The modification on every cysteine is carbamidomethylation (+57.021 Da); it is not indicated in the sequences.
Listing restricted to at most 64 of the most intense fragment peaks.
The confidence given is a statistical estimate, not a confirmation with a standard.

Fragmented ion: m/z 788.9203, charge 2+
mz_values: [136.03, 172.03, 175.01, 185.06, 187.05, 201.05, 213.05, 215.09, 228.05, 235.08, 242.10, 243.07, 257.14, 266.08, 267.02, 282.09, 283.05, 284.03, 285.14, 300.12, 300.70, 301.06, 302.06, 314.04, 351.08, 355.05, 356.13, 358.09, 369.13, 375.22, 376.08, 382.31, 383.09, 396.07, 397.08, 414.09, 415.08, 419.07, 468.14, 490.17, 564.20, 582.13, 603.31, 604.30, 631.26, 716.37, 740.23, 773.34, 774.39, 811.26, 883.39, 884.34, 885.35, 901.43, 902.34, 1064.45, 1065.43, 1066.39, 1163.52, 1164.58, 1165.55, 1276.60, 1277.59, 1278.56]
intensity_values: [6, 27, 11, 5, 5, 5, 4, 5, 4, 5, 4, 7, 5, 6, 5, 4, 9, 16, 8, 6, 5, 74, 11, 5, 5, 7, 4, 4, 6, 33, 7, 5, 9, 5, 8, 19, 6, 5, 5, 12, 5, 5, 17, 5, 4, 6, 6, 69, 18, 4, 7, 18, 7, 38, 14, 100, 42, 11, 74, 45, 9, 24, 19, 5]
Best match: NGEIVYQGILDSLR - firm
Modifications: none
Formula: C69H113N19O23
Calculated mass: 1575.8257 Da
Precursor mass error: +0.2 ppm
Bond coverage: 11 of 13
Protein: Translation initiation factor IF-2 (infB, Q10XM3)
Location: 1001-1014
Measured neutral mass: 1575.826 Da
Stretches of unproven order: N1-G2, S12-L13
Identified fragments: 136.03 = Y immonium, 172.03 = b(2), 175.01 = y(1), 283.05 = b(3)-H2O, 284.03 = b(3)-NH3, 301.06 = b(3), 358.09 = y(3)-NH3, 375.22 = y(3), 376.08 = y(3) isotope, 396.07 = b(4)-H2O, 397.08 = b(4)-NH3, 414.09 = b(4), 415.08 = b(4) isotope, 490.17 = y(4), 603.31 = y(5), 604.30 = y(5) isotope, 716.37 = y(6), 773.34 = y(7), 774.39 = y(7) isotope, 883.39 = y(8)-H2O, 884.34 = y(8)-NH3, 885.35 = y(8)-NH3 isotope, 901.43 = y(8), 902.34 = y(8) isotope, 1064.45 = y(9), 1065.43 = y(9) isotope, 1163.52 = y(10), 1164.58 = y(10) isotope, 1276.60 = y(11), 1277.59 = y(11) isotope

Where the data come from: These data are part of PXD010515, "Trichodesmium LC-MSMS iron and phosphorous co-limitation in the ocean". The sample is from Trichodesmium erythraeum IMS101. The proteins were cleaved with trypsin. Instrument used: Orbitrap Fusion. Fragment masses are of low resolution, good to about 0.5 m/z.